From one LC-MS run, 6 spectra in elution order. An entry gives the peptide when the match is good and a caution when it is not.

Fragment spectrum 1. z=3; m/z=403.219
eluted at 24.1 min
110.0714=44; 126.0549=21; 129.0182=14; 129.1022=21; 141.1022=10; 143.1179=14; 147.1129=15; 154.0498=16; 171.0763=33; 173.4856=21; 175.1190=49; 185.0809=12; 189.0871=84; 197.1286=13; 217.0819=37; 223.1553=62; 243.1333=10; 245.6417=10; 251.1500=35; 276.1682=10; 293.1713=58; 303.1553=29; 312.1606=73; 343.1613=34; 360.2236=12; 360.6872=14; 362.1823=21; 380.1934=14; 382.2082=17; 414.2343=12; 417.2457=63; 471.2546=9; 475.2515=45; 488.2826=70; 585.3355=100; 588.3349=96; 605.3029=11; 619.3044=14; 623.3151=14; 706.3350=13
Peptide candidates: no confident match

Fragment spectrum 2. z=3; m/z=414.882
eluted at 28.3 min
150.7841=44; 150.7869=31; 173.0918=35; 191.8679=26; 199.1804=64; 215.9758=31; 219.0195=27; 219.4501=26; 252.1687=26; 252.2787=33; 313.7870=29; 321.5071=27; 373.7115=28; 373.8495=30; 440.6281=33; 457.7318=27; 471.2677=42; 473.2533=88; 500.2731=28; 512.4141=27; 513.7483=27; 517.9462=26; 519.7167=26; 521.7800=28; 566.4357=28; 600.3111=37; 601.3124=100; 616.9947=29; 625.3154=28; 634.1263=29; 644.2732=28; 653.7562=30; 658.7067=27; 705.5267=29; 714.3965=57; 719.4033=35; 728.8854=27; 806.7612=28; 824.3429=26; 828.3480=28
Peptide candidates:
1. EAPPETDSLRK, good, 90%
Peak identities:
473.2533,y8^2+
719.4033,y6
173.0918,a2
521.7800,y9^2+
252.1687,y4^2+

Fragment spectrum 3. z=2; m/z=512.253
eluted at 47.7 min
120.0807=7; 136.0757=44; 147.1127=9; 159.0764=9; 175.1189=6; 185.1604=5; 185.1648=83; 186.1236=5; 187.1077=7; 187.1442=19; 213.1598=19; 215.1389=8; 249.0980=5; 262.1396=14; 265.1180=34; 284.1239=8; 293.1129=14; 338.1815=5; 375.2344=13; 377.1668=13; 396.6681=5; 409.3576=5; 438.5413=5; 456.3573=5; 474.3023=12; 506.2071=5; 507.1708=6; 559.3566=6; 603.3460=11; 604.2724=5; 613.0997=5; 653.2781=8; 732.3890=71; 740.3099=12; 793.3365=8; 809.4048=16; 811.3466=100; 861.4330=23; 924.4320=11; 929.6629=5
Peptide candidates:
1. VIASFEDDK, firm, 99%
Peak identities:
811.3466,y7
185.1648,a2
213.1598,b2
262.1396,y2
377.1668,y3
740.3099,y6
924.4320,y8
147.1127,y1
159.0764,internal AS
653.2781,y5
793.3365,y7-H2O
120.0807,imm. F
507.1708,internal FEDD
506.2071,y4

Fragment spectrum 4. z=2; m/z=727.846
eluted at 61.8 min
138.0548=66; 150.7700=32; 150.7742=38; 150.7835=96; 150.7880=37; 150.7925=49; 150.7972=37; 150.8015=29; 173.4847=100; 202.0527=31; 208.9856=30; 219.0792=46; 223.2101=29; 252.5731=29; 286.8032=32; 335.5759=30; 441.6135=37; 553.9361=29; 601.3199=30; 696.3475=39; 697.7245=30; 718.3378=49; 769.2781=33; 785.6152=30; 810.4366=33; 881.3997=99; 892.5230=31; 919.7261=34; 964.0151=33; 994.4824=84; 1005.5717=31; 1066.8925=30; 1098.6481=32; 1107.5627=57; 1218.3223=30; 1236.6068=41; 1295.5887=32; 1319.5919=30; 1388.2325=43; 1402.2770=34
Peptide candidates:
1. AM[Oxidation]EILYNNDDLK, good, 90%
Peak identities:
881.3997,y7
994.4824,y8
1107.5627,y9
718.3378,y6
219.0792,b2
1236.6068,y10

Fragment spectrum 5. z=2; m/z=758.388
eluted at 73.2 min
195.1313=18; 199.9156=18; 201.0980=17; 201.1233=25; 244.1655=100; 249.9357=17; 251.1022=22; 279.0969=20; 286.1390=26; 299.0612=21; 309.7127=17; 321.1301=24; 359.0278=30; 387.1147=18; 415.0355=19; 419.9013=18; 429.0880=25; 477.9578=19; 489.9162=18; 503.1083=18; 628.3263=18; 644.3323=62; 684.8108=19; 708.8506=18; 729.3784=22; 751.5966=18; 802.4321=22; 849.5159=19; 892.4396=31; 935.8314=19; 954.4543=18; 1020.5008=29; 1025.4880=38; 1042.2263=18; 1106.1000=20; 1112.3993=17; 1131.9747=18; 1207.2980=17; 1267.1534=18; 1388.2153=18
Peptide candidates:
1. VEGPIQYDAAIDPK, firm, 99%
Peak identities:
244.1655,y2
644.3323,y12^2+
892.4396,y8
1020.5008,y9
286.1390,b3
201.1233,a2
729.3784,y7
708.8506,y13^2+

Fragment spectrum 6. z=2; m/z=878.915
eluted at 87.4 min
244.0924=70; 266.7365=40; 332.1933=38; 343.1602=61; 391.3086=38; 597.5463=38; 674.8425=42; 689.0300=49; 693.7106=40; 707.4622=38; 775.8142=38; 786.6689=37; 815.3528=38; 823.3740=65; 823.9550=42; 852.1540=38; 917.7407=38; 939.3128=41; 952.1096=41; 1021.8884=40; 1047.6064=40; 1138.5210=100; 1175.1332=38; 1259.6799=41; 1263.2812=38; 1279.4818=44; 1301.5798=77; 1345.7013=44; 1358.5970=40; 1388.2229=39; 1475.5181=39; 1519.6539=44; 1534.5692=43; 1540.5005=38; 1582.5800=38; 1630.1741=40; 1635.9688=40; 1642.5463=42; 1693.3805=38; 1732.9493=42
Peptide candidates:
1. GADVIYTDVWASM[Oxidation]GQK, good, 90%
Peak identities:
1138.5210,y10
1301.5798,y11
244.0924,b3
823.3740,y7
343.1602,b4
332.1933,y3

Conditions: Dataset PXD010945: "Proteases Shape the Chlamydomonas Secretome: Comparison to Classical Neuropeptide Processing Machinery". Sample organism: Chlamydomonas reinhardtii. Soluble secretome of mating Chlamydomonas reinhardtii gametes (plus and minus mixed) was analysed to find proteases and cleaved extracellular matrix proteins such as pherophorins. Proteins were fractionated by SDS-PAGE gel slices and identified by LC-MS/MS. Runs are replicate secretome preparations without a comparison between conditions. Conditions of this sample: material: soluble secretome of mating gametes; extract: SDS-PAGE gel slice, tryptic digest. Proteolysis was carried out with trypsin. Spectrometer: Orbitrap Fusion.